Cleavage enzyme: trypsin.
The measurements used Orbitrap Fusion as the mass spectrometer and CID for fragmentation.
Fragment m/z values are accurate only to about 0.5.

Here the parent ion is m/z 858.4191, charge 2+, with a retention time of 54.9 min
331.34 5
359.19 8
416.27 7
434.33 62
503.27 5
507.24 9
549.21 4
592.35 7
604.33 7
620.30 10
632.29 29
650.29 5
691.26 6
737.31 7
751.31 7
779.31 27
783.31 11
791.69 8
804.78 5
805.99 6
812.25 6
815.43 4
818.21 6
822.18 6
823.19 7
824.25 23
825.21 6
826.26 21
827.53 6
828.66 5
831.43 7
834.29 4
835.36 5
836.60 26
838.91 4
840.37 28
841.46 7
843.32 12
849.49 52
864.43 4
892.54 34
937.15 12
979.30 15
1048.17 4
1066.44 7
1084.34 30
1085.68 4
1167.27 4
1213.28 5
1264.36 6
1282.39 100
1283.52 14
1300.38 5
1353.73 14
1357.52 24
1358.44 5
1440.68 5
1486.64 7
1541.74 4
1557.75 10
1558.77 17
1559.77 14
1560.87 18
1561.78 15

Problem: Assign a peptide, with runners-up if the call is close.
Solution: [TMT6plex]-EGSEFLSSTDASTR (99%)

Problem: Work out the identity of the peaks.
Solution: 1282.39: b10 | 434.33: y4 | 849.49: precursor-H2O++ | 892.54: b6 | 1084.34: y10 | 632.29: b4 | 779.31: b5 | 1357.52: y13 | 824.25: y8 | 979.30: b7 | 1283.52: b10 isotope | 1353.73: b11 | 937.15: y9 | 359.19: b1 | 737.31: y7 | 604.33: a4 | 751.31: a5 | 825.21: y8 isotope | 1264.36: b10-H2O | 1358.44: y13 isotope | 503.27: b3 | 1440.68: b12 | 1300.38: y12 | 650.29: y6 | 1541.74: b13 | 864.43: a6 | 549.21: y5

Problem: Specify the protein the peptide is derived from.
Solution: WD repeat-containing protein 25 (WDR25, Q64LD2), residues 387 to 400.

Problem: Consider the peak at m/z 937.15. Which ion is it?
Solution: mz=937.15; ion=y9; description=the last 9 residues (LSSTDASTR), charge 1+

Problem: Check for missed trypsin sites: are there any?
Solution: None present.